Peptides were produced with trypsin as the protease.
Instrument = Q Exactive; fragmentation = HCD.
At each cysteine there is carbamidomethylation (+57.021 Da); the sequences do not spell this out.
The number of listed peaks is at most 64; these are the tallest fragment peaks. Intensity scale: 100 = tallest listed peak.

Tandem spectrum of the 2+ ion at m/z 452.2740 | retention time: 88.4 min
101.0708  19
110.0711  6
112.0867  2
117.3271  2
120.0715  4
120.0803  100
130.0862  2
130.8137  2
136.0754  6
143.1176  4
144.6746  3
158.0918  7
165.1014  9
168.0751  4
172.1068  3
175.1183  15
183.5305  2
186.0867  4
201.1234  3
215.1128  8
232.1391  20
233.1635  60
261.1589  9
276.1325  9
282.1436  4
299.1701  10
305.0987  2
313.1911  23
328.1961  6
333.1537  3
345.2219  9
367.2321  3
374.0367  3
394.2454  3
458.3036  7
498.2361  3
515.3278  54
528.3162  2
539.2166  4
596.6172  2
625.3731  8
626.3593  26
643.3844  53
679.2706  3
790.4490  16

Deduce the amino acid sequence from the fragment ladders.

The neutral mass of the precursor (m/z 452.2740, 2+) is 902.533 Da.

y ladder as read from the C-terminus, with water plus a proton (19.018) as the base:
y1 175.1183: +156.1005 = R
y2 232.1391: +57.0208 = G
y3 345.2219: +113.0828 = L/I
y4 458.3036: +113.0817 = L/I
y5 515.3278: +57.0242 = G
y6 643.3844: +128.0566 = Q
y7 790.4490: +147.0646 = F
From the end of the y ladder to the whole peptide (MH+): 113.09 = L/I

Calculated mass 902.534 Da; matched peptide LFQGLIGR. These steps cannot tell L from I.

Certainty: 99%
Fragment matches:
175.1183,y1+
232.1391,y2+
345.2219,y3+
458.3036,y4+
515.3278,y5+
643.3844,y6+
790.4490,y7+
261.1589,b2+
158.0918,y1-NH3+
215.1128,y2-NH3+
328.1961,y3-NH3+
626.3593,y6-NH3+
233.1635,a2+
186.0867,int(QG)
276.1325,int(FQ)
299.1701,int(QGL)
333.1537,int(FQG)
101.0708,immonium Q
112.0867,immonium R-NH3
120.0803,immonium F